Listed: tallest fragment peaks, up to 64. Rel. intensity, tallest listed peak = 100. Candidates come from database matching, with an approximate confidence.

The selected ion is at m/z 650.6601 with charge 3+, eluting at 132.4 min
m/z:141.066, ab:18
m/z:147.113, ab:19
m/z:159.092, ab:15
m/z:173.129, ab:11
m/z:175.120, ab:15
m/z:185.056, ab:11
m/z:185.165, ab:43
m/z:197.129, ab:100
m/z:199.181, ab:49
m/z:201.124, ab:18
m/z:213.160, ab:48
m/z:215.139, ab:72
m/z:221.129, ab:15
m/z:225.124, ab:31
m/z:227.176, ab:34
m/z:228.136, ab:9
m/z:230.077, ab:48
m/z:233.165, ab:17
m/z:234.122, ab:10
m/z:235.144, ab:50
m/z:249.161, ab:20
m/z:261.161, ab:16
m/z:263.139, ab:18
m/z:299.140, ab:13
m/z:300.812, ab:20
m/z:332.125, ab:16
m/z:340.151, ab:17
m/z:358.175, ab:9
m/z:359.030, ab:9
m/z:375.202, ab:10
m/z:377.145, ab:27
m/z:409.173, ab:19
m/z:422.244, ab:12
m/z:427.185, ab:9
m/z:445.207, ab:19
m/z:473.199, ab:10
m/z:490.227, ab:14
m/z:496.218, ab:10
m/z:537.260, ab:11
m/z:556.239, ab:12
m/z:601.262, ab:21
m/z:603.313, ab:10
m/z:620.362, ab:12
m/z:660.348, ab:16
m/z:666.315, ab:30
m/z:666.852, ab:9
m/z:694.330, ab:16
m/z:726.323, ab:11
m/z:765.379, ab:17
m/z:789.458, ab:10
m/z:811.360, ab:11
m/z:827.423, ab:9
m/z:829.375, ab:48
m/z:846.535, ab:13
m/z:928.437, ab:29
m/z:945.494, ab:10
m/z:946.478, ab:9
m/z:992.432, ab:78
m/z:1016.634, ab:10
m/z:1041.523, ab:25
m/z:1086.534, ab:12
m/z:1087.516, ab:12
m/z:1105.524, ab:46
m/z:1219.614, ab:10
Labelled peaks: 147.113 [y1 +K]; 422.244 [y3 +M[Oxidation]K]; 537.260 [y4 +D]; 666.315 [y5 +E]; 829.375 [y6 +Y]; 992.432 [y7 +Y]; 1105.524 [y8 +L]; 765.379 [y6-64]; 811.360 [y6-18]; 928.437 [y7-64]; 1041.523 [y8-64]; 1087.516 [y8-18]; 225.124 [b2-18]; 340.151 [b3-18]; 601.262 [b5-18]; 827.423 [b7-18]; 215.139 [a2]; 375.202 [internal NFL]; 377.145 [internal DNF]; 490.227 [internal LDNF]
Ranking:
#1 ELDNFLLLYYEDM[Oxidation]KK	0.99
Modified residues: oxidation on M13 | Theoretical neutral mass: 1948.9492 Da | Explained intensity: 39% | Bonds covered: 7 of 14 | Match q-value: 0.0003 | Source protein: Sulfotransferase 2A6 (Sult2a6, P22789) | Species: Rattus norvegicus | Order not shown by the fragments: E1-L7, M13-K14

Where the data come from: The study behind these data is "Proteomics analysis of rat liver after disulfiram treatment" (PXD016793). The biological source of the sample is Rattus norvegicus. Sample conditions: strain: Sprague-Dawley; material: liver; treatment: none (standard diet alone); dose: 0 mg/kg body weight; medium: standard diet; time: 12 weeks. The digestion used trypsin. The peptide ions were fragmented by HCD; the mass spectrometer was Q Exactive.